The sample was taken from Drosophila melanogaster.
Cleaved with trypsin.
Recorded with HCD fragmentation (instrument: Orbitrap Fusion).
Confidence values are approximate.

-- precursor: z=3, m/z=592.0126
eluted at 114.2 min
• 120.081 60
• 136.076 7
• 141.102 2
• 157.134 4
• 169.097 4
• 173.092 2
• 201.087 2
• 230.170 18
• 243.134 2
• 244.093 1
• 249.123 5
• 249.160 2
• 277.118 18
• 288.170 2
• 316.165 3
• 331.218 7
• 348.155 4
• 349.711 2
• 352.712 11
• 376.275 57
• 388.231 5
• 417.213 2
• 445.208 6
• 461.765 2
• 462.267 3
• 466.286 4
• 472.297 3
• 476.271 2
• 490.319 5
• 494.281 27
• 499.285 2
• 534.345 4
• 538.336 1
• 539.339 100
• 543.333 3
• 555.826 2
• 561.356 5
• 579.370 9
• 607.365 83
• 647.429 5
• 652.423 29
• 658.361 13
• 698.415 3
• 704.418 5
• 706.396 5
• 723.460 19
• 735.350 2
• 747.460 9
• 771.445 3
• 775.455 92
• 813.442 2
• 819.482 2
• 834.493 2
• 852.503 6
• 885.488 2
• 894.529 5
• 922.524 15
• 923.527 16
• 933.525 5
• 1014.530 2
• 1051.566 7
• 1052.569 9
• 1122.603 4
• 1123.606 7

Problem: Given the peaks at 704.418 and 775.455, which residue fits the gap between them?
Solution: The spacing of 71.037 matches alanine (A), whose residue mass is 71.037.

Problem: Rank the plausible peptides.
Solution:
1) [TMT6plex]-TYLPAFEALYK[TMT6plex] 99%

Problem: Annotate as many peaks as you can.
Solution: 120.081 -> Imm-F; 136.076 -> Imm-Y; 141.102 -> internal-PA-CO; 169.097 -> internal-PA; 173.092 -> internal-EA-CO; 201.087 -> internal-EA; 230.170 -> intact tag; 249.123 -> internal-FE-CO; 277.118 -> internal-FE; 316.165 -> internal-PAF; 331.218 -> b1; 348.155 -> internal-AFE; 376.275 -> y1; 445.208 -> internal-PAFE; 466.286 -> a2; 476.271 -> b2-H2O; 494.281 -> b2; 539.339 -> y2; 579.370 -> a3; 607.365 -> b3; 652.423 -> y3; 704.418 -> b4; 723.460 -> y4; 747.460 -> a5; 775.455 -> b5; 834.493 -> y5-H2O; 852.503 -> y5; 894.529 -> a6; 922.524 -> b6; 923.527 -> b6 iso1; 1051.566 -> b7; 1052.569 -> b7 iso1; 1122.603 -> b8

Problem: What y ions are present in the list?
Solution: y1, y2, y3, y4 and y5.

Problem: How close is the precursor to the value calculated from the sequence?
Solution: Error +2.3 ppm vs. calculated m/z 592.0112.

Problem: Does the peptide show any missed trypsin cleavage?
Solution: Missed cleavages: none.

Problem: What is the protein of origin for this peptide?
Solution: IP12389p (Q29QU0), residues 122 to 132; it is shared, with other genes numbering 1.